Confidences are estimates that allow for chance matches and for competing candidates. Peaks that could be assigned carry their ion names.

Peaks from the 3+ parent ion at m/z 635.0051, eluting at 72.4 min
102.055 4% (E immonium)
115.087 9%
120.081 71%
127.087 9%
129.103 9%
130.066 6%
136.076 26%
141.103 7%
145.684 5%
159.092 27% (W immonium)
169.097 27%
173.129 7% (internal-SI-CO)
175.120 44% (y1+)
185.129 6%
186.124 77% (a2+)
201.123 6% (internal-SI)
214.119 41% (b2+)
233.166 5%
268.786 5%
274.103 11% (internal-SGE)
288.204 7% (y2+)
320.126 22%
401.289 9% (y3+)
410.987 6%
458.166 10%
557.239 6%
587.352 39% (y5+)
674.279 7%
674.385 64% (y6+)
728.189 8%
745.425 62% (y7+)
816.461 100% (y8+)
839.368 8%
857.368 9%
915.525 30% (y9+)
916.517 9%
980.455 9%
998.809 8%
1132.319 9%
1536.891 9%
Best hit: NVSDWSVSIVAASGEIIR
P(correct): 0.99
PTMs: none
Bonds covered: 9 of 17

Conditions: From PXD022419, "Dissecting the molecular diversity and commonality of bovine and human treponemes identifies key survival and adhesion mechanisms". The sample: material: cell pellet. Digestion protease: trypsin. The instrument was Q Exactive.